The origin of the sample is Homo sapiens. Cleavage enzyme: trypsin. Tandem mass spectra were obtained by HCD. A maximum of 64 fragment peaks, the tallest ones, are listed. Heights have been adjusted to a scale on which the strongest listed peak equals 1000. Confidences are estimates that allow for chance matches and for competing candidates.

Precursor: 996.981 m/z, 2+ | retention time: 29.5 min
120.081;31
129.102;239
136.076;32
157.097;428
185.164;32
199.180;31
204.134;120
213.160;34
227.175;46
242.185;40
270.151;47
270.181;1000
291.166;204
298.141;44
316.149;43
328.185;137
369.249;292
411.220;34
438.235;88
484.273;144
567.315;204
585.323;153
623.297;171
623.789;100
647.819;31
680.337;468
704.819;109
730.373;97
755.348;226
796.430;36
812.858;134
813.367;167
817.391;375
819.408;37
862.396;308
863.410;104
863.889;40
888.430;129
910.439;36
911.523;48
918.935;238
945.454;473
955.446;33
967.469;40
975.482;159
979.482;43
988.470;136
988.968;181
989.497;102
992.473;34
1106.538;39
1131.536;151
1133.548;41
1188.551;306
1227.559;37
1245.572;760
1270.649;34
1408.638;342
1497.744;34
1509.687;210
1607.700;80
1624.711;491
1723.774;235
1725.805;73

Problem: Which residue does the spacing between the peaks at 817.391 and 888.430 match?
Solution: Spacing 71.039 -> alanine (A), residue mass 71.037.

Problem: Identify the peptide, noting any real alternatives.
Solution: (carb)-IIVDTYGGWGAHGGGAFSGK (99%)

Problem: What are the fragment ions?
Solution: immonium F 120.081, a1 129.102, immonium Y 136.076, b1 157.097, int IV-CO 185.164, y2 204.134, int IV 213.160, a2 242.185, b2 270.181, y3 291.166, int VDT-H2O 298.141, int VDT 316.149, int IVD 328.185, b3 369.249, y4 438.235, b4 484.273, b5-H2O 567.315, b5 585.323, y14++ 623.297, y8 680.337, y15++ 704.819, b6-H2O 730.373, y16++ 755.348, y17++ 812.858, y9 817.391, y18++ 862.396, y10 888.430, y19++ 918.935, y11 945.454, precursor-NH3++ 988.470, precursor-NH3++ iso1 988.968, y12 1131.536, y13 1188.551, y14-H2O 1227.559, y14 1245.572, y15 1408.638, y16 1509.687, y17-NH3 1607.700, y17 1624.711, y18 1723.774

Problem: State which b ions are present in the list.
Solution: b1, b2, b3, b4 and b5.

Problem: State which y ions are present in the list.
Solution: y2, y3, y4, y8, y9, y10, y11, y12, y13, y14, y15, y16, y17, y18 and y19.

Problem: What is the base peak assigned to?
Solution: Ion b2 is the peak at m/z 270.181: the first 2 residues (II), charge 1+.

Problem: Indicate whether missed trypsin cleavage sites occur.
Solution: The peptide contains none.